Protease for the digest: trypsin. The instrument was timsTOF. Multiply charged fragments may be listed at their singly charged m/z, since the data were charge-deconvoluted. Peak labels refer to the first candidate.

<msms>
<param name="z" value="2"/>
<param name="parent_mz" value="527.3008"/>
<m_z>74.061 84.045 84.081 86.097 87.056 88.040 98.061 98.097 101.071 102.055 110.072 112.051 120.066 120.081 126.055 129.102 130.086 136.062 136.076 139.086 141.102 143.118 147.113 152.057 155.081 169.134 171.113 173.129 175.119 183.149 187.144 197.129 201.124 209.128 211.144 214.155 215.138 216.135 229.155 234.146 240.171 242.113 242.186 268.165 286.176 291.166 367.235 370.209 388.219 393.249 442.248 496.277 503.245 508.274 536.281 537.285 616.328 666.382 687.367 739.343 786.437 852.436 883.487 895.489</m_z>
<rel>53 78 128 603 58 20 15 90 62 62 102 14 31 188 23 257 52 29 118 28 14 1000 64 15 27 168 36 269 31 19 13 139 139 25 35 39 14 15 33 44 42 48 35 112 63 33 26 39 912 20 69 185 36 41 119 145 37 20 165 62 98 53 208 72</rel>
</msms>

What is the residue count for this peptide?
10 residues in total.

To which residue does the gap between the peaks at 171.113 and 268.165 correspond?
Difference 97.052, in line with proline (P) (residue mass 97.053).

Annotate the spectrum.
84.081 Imm-K-NH3, 86.097 Imm-L/I, 88.040 Imm-D, 129.102 y_1-H2O, 130.086 y_1-NH3, 143.118 a_1, 147.113 y_1, 155.081 internal PG, 169.134 internal PV-CO, 171.113 b_1, 197.129 internal PV, 216.135 y_2-H2O, 234.146 y_2, 240.171 a_2, 242.113 internal PGS, 268.165 b_2, 291.166 y_3, 367.235 b_3, 370.209 y_4-H2O, 388.219 y_4, 442.248 y_9++, 496.277 internal PVALD, 503.245 y_5, 616.328 y_6, 666.382 b_6, 687.367 y_7, 786.437 y_8, 883.487 y_9

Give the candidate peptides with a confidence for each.
(cam)-LPVALDPGSK
How sure: 0.90

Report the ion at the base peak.
That's a_1 at m/z 143.118, in other words the first residue (L), charge 1+, minus CO.

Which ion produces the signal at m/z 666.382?
m/z 666.382 corresponds to b_6, i.e. the first 6 residues (LPVALD), charge 1+.

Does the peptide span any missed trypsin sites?
Count: 0.